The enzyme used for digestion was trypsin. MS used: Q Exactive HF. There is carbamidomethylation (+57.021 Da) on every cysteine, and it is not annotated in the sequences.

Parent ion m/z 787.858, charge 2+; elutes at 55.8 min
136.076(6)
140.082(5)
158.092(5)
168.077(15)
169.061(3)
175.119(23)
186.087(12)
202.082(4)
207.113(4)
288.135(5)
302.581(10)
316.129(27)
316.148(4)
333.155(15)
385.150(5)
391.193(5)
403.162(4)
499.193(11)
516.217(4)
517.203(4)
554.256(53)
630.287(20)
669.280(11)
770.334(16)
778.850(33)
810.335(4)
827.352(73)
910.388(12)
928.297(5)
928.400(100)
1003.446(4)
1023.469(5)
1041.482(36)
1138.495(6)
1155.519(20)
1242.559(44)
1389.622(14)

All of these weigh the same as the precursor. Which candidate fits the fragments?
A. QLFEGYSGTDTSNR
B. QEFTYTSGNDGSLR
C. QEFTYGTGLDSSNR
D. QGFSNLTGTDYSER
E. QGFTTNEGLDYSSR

The peptide is QGFSNLTGTDYSER (D). Looking at matched b and y ions, we get 1 for A, 3 for B, 3 for C, 13 for D and 5 for E.

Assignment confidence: high
Ions assigned:
175.119,y1
391.193,y3
554.256,y4
669.280,y5
770.334,y6
827.352,y7
928.400,y8
1041.482,y9
1155.519,y10
1242.559,y11
1389.622,y12
186.087,b2
333.155,b3
910.388,y8-H2O
1023.469,y9-H2O
1138.495,y10-NH3
168.077,b2-H2O
169.061,b2-NH3
316.129,b3-NH3
403.162,b4-NH3
516.217,b5-H2O
517.203,b5-NH3
630.287,b6-NH3
1003.446,b10-H2O
158.092,a2
778.850,precursor-H2O^2
202.082,int SN
136.076,imm Y